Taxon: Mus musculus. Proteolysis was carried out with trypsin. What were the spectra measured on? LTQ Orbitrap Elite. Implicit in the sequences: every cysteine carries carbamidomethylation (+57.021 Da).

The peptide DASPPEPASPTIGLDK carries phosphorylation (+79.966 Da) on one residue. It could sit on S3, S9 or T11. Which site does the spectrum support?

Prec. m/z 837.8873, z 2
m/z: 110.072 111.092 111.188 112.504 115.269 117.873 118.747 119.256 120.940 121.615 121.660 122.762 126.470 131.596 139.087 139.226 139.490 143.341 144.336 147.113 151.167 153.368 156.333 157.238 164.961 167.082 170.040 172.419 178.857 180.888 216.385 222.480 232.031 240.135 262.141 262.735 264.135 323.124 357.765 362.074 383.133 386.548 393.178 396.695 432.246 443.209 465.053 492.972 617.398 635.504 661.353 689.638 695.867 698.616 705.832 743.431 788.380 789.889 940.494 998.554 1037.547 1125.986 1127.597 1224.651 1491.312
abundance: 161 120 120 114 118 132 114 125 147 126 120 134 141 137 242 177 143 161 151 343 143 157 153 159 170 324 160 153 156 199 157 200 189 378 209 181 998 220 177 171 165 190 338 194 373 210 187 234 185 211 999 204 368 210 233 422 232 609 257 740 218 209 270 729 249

Modified at S3: DAS[Phospho]PPEPASPTIGLDK. y13++ at 661.353, y10 at 998.554 and y12 at 1224.651: consistent with S3, not with S9. The fragment evidence, y13++ at 661.353, y10 at 998.554 and y12 at 1224.651, agrees with S3 but not with T11.

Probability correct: 0.99
Peak labels: 147.113 is y1, 262.141 is y2, 432.246 is y4, 661.353 is y13++, 695.867 is y14-H3PO4++, 743.431 is y7, 998.554 is y10, 1127.597 is y11, 1224.651 is y12